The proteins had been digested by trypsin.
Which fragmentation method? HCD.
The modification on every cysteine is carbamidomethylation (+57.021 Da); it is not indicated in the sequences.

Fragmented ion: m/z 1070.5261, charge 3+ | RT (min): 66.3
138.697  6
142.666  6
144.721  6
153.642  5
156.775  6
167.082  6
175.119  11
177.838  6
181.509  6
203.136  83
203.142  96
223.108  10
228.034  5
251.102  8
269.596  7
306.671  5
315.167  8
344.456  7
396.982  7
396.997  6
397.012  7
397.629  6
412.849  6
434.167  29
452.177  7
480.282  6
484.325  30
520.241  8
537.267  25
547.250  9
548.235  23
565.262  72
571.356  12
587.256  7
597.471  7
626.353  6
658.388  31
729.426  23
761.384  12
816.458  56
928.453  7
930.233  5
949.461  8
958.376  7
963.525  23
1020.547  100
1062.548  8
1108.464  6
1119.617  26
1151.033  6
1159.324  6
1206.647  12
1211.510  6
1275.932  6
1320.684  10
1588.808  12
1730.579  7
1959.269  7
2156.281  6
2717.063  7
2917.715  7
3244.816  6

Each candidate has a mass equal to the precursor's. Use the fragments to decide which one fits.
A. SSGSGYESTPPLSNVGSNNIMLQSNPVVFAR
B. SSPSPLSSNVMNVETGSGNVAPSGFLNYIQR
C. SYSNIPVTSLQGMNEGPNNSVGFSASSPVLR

C fits best.

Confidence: confident
Peaks accounted for: 175.119 [y1] | 223.108 [a2] | 251.102 [b2] | 315.167 [int. SNI] | 434.167 [b4-H2O] | 452.177 [b4] | 484.325 [y4] | 537.267 [a5] | 547.250 [b5-H2O] | 548.235 [b5-NH3] | 565.262 [b5] | 571.356 [y5] | 626.353 [int. PVTSLQ] | 658.388 [y6] | 729.426 [y7] | 761.384 [b7] | 816.458 [y8] | 949.461 [b9] | 963.525 [y9] | 1020.547 [y10] | 1062.548 [b10] | 1119.617 [y11] | 1206.647 [y12] | 1320.684 [y13] | 1588.808 [y16]